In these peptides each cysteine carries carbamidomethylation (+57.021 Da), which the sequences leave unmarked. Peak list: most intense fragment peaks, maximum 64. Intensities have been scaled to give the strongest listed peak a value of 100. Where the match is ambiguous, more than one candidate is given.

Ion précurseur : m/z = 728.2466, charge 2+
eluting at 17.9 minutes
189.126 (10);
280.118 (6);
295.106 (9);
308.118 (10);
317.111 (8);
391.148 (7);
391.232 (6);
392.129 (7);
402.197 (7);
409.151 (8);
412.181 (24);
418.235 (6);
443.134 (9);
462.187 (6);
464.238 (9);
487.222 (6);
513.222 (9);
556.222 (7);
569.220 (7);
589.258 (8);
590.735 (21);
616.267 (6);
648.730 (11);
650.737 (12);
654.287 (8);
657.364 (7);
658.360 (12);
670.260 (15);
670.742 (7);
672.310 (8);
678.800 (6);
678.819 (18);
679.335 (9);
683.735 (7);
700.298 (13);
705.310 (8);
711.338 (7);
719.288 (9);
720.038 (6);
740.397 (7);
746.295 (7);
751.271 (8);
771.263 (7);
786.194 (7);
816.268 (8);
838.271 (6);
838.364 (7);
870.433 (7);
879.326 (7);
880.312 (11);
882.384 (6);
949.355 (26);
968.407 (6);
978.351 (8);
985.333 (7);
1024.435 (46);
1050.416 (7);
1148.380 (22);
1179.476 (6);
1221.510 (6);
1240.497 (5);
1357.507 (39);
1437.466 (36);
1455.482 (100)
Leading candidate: CFTACES[Phospho]EEDK
How sure: 90%
PTMs: phosphorylation on S7
Mass error: +3.8 ppm
Explained intensity: 26%
Bond coverage: 3 of 10
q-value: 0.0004
Protein match: Leukocyte receptor cluster member 8 (LENG8, Q96PV6)
Measured neutral mass: 1454.479 Da
Fragment annotation: b3-H2O 391.148, b3 409.151, b4-H2O 462.187, y5-H3PO4 589.258, y6 816.268, b7-H3PO4 838.271, y8-H3PO4 949.355, y9-H3PO4 1050.416, y9 1148.380, parent 1455.482

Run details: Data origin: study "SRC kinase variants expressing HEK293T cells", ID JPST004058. Species sampled: Homo sapiens. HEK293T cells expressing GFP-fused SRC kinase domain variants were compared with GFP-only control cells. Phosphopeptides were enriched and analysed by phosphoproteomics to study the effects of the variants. The sample: strain: HEK293T; material: cell lysate; extract: TiO2 phosphopeptide enrichment. Peptides were produced with trypsin as the protease.